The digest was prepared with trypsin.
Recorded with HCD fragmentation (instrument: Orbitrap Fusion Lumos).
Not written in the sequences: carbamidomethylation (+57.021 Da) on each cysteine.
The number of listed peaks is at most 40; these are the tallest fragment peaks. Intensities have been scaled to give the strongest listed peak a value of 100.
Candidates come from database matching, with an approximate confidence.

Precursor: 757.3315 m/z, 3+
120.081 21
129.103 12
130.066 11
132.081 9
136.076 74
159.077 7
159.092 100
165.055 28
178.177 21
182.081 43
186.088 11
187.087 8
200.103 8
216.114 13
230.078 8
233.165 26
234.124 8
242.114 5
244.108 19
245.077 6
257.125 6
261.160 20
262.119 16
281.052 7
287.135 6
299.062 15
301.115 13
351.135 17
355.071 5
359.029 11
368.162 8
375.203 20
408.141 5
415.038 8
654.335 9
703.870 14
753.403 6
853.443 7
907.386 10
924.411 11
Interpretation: IFNFGTDEYANDATSAQGWY
Est. probability: 90%
PTMs: none; Chemical formula: C103H136N24O35; Calculated mass: 2268.9600 Da; Neutral mass: 2268.973 Da
Ion assignments: 120.08 F immonium, 136.08 Y immonium, 159.08 internal GT, 159.09 W immonium, 182.08 y1, 186.09 internal AN, 200.10 internal AQ, 216.11 internal GW-CO, 230.08 internal ND, 233.17 a2, 234.12 internal FN-CO, 244.11 internal GW, 245.08 internal DE, 257.13 internal AQG, 261.16 b2, 262.12 internal FN, 287.14 internal SAQ, 301.12 internal AND, 368.16 y2, 375.20 b3, 408.14 internal DEY, 907.39 b8-NH3, 924.41 b8